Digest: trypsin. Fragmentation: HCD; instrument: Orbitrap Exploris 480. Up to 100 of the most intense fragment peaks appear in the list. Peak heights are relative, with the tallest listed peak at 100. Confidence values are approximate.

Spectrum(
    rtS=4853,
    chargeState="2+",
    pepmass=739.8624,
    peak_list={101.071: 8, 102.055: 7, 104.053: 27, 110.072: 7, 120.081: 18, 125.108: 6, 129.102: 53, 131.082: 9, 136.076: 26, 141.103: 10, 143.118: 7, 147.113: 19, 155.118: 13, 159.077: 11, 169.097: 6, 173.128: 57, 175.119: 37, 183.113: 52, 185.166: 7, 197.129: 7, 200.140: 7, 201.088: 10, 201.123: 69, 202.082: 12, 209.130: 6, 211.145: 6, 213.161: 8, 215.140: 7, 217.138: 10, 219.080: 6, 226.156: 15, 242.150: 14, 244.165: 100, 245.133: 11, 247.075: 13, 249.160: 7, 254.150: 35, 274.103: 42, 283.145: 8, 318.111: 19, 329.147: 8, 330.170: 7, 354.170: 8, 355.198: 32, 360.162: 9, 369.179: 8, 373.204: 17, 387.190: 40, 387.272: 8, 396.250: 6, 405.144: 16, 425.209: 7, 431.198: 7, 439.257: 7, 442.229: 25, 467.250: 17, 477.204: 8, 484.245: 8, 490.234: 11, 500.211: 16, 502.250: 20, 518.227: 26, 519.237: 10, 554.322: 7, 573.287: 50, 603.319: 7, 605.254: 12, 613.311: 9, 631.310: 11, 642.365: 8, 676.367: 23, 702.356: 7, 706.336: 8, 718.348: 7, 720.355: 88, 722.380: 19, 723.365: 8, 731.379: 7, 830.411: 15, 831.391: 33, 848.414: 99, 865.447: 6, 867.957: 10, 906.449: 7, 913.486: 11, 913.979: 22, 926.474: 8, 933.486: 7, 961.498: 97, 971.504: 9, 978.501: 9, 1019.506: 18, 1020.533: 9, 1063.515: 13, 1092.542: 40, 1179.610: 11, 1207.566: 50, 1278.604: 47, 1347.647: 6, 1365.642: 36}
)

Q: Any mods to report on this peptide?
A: Negative.

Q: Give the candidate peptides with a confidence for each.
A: LSADMLQFAEEPK (99%)

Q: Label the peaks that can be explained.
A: imm. Q 101.071 | imm. E 102.055 | imm. M 104.053 | imm. F 120.081 | y1-H2O 129.102 | SA-CO internal 131.082 | y1 147.113 | SA internal 159.077 | a2 173.128 | b2-H2O 183.113 | AE internal 201.088 | b2 201.123 | ML-CO internal 217.138 | DM-CO internal 219.080 | y2-H2O 226.156 | LQ internal 242.150 | y2 244.165 | ML internal 245.133 | DM internal 247.075 | b3-H2O 254.150 | SAD internal 274.103 | ADM internal 318.111 | y3-H2O 355.198 | DML internal 360.162 | b4-H2O 369.179 | y3 373.204 | b4 387.190 | SADM internal 405.144 | ADML internal 431.198 | y4-H2O 484.245 | a5 490.234 | y4 502.250 | b5 518.227 | y5 573.287 | a6 603.319 | b6 631.310 | y6 720.355 | y7-H2O 830.411 | y7-NH3 831.391 | y7 848.414 | y8 961.498 | y9 1092.542 | y10 1207.566 | y11 1278.604 | y12 1365.642

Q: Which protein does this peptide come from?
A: Xylosidase/arabinosidase (xsa_1, A0A6N2WHZ2, Bacteroides intestinalis), residues 190 to 202 (not unique: other genes encoding it, 4).

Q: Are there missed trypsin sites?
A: None were missed.

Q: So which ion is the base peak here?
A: The ion observed at m/z 244.165 is y2. It represents the last 2 residues (PK), charge 1+.

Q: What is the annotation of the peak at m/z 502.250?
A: The peak at m/z 502.250 is the ion y4, which here means the last 4 residues (EEPK), charge 1+.